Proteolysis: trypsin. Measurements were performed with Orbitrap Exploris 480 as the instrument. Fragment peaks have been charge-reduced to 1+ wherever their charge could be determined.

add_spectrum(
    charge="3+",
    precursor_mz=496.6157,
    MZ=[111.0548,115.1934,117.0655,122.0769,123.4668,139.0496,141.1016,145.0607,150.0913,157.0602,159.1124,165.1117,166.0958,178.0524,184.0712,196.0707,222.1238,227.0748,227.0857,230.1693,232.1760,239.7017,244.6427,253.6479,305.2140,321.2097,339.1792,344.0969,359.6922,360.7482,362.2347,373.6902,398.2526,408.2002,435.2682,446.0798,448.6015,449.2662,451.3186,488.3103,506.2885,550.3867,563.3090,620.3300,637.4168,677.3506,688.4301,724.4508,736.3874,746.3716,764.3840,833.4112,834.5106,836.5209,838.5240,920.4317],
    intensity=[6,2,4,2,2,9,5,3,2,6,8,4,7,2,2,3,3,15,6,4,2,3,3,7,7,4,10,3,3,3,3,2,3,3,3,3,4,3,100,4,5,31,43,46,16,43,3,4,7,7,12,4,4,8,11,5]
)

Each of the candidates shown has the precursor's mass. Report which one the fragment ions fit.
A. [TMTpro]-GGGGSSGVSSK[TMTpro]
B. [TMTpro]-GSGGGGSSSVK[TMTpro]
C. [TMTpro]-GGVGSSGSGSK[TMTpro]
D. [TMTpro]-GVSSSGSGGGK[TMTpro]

Answer: B
How many b and y ions does each candidate match? 5 for A, 11 for B, 2 for C and 2 for D.

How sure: 0.99
Ion assignments: 451.3186 y1, 550.3867 y2, 637.4168 y3, 724.4508 y4, 362.2347 b1, 449.2662 b2, 506.2885 b3, 563.3090 b4, 620.3300 b5, 677.3506 b6, 764.3840 b7, 746.3716 b7-H2O, 833.4112 b8-H2O, 920.4317 b9-H2O, 736.3874 a7, 117.0655 SG-CO internal, 145.0607 SG internal, 305.2140 tag ion